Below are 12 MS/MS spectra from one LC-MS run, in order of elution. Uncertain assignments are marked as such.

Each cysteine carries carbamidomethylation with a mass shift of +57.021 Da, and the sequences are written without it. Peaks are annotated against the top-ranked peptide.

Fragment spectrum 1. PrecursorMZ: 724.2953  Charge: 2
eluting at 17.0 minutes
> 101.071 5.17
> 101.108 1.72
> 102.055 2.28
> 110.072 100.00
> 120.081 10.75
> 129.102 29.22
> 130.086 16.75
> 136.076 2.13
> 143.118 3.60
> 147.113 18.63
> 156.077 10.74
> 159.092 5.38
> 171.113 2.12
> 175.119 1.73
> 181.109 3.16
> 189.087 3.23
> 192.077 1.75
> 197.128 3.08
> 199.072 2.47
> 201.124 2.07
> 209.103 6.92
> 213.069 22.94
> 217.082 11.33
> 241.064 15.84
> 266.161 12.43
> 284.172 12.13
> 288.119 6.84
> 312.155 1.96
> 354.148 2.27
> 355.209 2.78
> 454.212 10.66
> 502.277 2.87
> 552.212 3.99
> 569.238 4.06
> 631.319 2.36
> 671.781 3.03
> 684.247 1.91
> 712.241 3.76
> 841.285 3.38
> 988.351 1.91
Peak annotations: none made
Interpretation: no reliable match
Observed mass: 1446.576 Da

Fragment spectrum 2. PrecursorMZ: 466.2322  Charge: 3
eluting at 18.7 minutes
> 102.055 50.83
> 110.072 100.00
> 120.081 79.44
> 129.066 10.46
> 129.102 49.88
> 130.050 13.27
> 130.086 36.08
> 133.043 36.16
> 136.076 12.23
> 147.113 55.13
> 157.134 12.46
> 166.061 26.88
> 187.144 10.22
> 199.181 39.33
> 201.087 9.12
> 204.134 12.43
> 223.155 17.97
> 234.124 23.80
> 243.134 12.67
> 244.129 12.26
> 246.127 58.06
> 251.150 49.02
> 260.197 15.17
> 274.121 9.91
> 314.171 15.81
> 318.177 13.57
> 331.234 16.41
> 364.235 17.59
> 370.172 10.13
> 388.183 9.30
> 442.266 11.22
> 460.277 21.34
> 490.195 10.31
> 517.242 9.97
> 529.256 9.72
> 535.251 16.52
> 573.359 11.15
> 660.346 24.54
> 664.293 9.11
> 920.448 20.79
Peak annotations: none made
Interpretation: no reliable match
Observed mass: 1395.675 Da

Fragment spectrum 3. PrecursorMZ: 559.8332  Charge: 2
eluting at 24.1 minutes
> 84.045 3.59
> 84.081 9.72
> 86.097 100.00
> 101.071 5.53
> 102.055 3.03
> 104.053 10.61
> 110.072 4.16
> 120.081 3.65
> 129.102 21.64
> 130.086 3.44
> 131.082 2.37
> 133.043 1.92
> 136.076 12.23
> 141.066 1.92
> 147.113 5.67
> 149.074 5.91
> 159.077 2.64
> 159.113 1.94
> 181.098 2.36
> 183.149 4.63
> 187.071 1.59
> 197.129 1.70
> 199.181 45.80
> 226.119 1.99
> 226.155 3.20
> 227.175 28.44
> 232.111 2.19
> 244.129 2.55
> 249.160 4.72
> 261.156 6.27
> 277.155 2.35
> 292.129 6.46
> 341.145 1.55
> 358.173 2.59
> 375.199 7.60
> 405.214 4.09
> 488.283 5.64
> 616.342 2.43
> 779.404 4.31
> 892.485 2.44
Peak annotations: [(84.05, "Imm-Q-NH3"), (84.08, "Imm-K-NH3"), (86.10, "Imm-L/I"), (101.07, "Imm-Q"), (129.10, "y1-H2O"), (130.09, "y1-NH3"), (136.08, "Imm-Y"), (147.11, "y1"), (199.18, "a2"), (227.18, "b2"), (244.13, "y2-NH3"), (249.16, "internal IY-CO"), (261.16, "y2"), (277.16, "internal IY"), (292.13, "internal YQ"), (358.17, "y3-NH3"), (375.20, "y3"), (405.21, "internal IYQ"), (488.28, "y4"), (616.34, "y5"), (779.40, "y6"), (892.49, "y7")]
Interpretation: LLIYQINNK
ID confidence: 0.99
Next best: none found
Molecular formula: C52H87N13O14; Theoretical neutral mass: 1117.6495 Da; Observed mass: 1117.652 Da

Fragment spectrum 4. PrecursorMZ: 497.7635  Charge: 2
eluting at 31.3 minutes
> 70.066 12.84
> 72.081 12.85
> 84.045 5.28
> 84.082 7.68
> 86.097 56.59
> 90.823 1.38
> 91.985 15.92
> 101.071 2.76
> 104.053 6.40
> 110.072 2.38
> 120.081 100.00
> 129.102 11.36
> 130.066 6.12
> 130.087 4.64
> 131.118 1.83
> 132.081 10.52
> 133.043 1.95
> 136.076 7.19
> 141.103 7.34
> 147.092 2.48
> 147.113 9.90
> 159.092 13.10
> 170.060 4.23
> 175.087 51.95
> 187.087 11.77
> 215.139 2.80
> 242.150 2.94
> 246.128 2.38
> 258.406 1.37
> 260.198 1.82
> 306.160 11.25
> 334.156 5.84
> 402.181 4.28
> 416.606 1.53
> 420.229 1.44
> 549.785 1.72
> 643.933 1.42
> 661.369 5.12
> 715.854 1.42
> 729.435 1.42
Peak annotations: [(84.05, "Imm-Q-NH3"), (84.08, "Imm-K-NH3"), (86.10, "Imm-L/I"), (101.07, "Imm-Q"), (120.08, "Imm-F"), (129.10, "y1-H2O"), (130.09, "y1-NH3"), (133.04, "Imm-C(cam)"), (147.11, "y1"), (159.09, "Imm-W"), (242.15, "internal LQ"), (260.20, "y2"), (306.16, "a2"), (334.16, "b2"), (402.18, "internal LQC"), (420.23, "y3"), (661.37, "y5")]
Interpretation: FWLQCLK
ID confidence: 0.35
Next best: none found
Observed mass: 993.512 Da

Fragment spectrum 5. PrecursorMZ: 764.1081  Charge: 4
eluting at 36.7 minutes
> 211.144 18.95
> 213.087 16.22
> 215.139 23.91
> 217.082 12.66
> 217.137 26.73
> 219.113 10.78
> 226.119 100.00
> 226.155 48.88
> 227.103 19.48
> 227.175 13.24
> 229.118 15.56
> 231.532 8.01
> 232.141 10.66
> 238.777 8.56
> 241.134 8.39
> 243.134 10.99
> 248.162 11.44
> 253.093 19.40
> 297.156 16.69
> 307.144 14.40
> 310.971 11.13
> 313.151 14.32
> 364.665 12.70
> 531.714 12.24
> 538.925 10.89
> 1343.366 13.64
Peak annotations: none made
Interpretation: none found
Observed mass: 3052.403 Da

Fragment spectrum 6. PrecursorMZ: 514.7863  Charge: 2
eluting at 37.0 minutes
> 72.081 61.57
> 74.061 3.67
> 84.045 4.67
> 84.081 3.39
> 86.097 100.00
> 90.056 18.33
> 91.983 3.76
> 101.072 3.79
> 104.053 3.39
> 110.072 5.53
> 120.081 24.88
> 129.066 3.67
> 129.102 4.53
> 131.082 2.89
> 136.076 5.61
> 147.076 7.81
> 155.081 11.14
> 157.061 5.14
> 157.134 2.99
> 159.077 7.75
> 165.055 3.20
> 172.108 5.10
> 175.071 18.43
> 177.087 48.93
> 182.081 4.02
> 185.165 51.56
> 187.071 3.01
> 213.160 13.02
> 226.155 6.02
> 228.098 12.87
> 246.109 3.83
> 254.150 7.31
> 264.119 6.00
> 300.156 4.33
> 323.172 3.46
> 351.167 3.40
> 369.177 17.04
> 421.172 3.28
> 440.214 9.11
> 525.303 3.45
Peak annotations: [(72.08, "Imm-V"), (86.10, "Imm-L/I"), (90.06, "y1"), (147.08, "internal SS-CO"), (155.08, "internal PG"), (157.06, "internal SS-H2O"), (159.08, "y2-H2O"), (175.07, "internal SS"), (177.09, "y2"), (185.17, "a2"), (187.07, "internal DA"), (213.16, "b2"), (246.11, "y3-H2O"), (254.15, "internal PGV"), (264.12, "y3"), (300.16, "internal DAL"), (369.18, "internal PGVD"), (440.21, "internal PGVDA")]
Interpretation: VLPGVDALSSA
ID confidence: 0.40
Next best: none found
Observed mass: 1027.558 Da

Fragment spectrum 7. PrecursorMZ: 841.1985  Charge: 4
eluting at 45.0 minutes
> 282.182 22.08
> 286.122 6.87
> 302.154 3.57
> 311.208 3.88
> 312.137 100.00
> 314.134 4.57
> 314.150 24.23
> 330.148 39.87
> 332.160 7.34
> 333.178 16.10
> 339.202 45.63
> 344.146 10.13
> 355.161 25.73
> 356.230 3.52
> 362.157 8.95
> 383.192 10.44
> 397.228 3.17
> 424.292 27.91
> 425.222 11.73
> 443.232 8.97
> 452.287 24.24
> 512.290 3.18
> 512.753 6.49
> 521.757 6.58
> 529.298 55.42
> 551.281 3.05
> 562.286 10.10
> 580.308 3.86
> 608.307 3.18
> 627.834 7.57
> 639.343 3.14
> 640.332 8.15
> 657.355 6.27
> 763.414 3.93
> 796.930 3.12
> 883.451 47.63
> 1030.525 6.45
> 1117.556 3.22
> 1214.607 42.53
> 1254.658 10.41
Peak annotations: [(282.18, "internal LPA"), (312.14, "internal PMT-H2O"), (314.15, "internal PSF-H2O"), (330.15, "internal PMT"), (332.16, "internal PSF"), (333.18, "y3"), (339.20, "internal PALG"), (344.15, "b3-H2O"), (355.16, "internal PEQ"), (362.16, "b3"), (383.19, "internal PVGE"), (443.23, "internal LPMT"), (452.29, "internal PALGL"), (512.75, "b10-H2O²⁺"), (521.76, "b10²⁺"), (529.30, "y5"), (551.28, "internal PEQPV"), (562.29, "b11-H2O²⁺"), (580.31, "internal PPQGTV"), (608.31, "internal PEQPVG"), (627.83, "b12²⁺"), (639.34, "y6-H2O"), (640.33, "y6-NH3"), (657.36, "y6"), (796.93, "b16²⁺"), (883.45, "y8"), (1030.53, "y9"), (1117.56, "y10"), (1214.61, "y11"), (1254.66, "b12")]
Interpretation: SHHPPQGTVTVLPALGLPMTLPSFPEQPVGEK
ID confidence: 0.90
Next best: none found
Molecular formula: C153H241N39O44S; Theoretical neutral mass: 3360.7540 Da; Observed mass: 3360.765 Da

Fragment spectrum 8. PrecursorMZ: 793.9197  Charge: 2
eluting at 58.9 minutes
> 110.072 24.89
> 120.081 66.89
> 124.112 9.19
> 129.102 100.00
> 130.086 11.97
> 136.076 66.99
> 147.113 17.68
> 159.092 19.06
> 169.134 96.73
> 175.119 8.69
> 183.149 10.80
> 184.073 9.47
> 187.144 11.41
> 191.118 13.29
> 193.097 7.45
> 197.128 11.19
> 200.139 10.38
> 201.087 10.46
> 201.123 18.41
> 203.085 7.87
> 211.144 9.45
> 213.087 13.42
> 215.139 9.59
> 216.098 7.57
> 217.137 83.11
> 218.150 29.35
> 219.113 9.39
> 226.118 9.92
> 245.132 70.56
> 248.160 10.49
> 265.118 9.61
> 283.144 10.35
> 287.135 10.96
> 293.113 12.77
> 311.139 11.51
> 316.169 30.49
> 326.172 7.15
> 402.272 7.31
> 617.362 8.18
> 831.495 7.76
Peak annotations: none made
Interpretation: unknown
Observed mass: 1585.825 Da

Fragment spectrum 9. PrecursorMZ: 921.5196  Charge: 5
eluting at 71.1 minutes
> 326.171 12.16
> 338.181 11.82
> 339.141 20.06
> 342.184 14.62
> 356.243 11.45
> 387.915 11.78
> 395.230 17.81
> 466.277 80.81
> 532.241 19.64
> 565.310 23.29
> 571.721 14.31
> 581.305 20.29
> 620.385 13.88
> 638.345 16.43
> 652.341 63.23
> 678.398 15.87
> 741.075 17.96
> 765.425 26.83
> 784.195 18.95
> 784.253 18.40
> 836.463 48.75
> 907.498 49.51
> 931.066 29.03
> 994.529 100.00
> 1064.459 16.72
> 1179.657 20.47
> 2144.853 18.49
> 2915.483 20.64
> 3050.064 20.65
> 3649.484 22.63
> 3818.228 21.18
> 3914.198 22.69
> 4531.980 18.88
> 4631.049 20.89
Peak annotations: none made
Interpretation: not identified
Observed mass: 4602.562 Da

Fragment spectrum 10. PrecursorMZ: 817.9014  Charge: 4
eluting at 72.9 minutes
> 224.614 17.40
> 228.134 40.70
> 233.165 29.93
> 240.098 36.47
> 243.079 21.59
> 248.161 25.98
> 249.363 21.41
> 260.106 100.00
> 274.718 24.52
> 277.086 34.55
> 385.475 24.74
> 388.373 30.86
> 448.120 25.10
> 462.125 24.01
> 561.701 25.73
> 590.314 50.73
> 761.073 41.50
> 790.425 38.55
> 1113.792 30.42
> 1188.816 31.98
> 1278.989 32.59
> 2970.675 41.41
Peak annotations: none made
Interpretation: no reliable match
Observed mass: 3267.576 Da

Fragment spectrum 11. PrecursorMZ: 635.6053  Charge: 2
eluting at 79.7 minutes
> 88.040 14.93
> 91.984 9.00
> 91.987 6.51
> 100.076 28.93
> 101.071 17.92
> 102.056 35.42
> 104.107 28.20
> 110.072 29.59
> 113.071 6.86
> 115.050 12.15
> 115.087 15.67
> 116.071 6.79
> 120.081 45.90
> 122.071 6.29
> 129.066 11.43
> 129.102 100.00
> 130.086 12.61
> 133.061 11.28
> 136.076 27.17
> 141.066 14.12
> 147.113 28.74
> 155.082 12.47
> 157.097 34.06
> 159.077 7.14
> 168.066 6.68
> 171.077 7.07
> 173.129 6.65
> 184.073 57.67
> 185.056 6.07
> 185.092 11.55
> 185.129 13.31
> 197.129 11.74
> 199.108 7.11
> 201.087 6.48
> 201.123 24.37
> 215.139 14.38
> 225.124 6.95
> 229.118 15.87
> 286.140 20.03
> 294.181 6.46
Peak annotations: none made
Interpretation: unassigned
Observed mass: 1269.196 Da

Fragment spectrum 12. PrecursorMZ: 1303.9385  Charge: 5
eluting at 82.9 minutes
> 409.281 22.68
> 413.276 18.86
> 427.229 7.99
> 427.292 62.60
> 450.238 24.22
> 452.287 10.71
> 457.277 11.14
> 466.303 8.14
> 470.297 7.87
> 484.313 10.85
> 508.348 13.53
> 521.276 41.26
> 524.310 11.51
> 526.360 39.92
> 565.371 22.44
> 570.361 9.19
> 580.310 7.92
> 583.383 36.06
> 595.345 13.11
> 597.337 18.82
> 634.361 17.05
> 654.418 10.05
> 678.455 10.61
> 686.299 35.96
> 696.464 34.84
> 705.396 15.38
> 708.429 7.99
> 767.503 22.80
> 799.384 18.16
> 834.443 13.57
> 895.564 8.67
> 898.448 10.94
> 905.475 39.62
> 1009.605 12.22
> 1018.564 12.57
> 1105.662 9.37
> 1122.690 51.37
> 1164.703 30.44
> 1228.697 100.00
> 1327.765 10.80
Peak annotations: none made
Interpretation: no confident match
Observed mass: 6514.656 Da

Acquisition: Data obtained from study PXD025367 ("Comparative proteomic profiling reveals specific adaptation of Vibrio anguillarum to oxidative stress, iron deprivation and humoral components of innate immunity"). Cultures in LB with 2% salt (LBs20) at 25°C harvested at several OD600 values or grown in M9va with salmon serum; pellet and secretome separated, bead homogenization, TCA precipitation, trypsin digestion, nanoLC-MS/MS on Ultimate 3000 with Q Exactive. Proteins were proteolysed with trypsin. Mass spectrometer: Q Exactive. Fragmentation method: HCD.